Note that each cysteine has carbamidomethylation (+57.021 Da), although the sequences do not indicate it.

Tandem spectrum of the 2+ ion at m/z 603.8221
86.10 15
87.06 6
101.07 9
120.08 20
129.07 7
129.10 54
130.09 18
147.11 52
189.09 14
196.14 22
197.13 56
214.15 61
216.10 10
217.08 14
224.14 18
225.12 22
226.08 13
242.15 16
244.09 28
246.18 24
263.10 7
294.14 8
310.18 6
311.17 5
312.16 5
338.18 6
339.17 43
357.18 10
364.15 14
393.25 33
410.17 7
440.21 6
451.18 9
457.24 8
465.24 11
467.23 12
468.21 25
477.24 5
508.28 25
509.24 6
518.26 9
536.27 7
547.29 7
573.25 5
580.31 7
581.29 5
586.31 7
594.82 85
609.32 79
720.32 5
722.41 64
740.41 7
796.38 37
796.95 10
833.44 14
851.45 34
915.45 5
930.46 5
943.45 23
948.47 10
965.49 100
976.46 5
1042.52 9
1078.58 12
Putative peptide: QLNELTDFVK
Confidence in the match: firm
Elemental formula: C54H87N13O18
Error: +0.4 ppm
Backbone bonds with an ion: 9 of 9
Source protein: Aspartate--tRNA ligase (aspS, A0A2D3NFK7)
Taxon: Prevotella intermedia
Measured neutral mass: 1205.630 Da
Order not fixed by the main ion series: none
Matched peaks: y1 147.11, y2 246.18, y3 393.25, y4 508.28, y5 609.32, y6 722.41, y7 851.45, y8 965.49, y9 1078.58, b2 242.15, y1-H2O 129.10, y1-NH3 130.09, y7-H2O 833.44, y8-NH3 948.47, b2-H2O 224.14, b2-NH3 225.12, b3-H2O 338.18, b3-NH3 339.17, b4-H2O 467.23, b4-NH3 468.21, b5-H2O 580.31, b5-NH3 581.29, b7-H2O 796.38, b8-H2O 943.45, b9-H2O 1042.52, a1 101.07, a2 214.15, prec-H2O++ 594.82, internal TD-CO 189.09, internal NE-CO 216.10, internal TD 217.08, internal NE-H2O 226.08, internal NE 244.09, internal DF 263.10, internal LNE 357.18, internal TDF 364.15, internal LTDF 477.24, imm. L/I 86.10, imm. N 87.06, imm. F 120.08

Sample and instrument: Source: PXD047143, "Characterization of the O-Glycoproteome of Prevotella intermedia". The sample is from Prevotella intermedia ATCC 25611 = DSM 20706. Digest: trypsin. Measured on Orbitrap Fusion Lumos.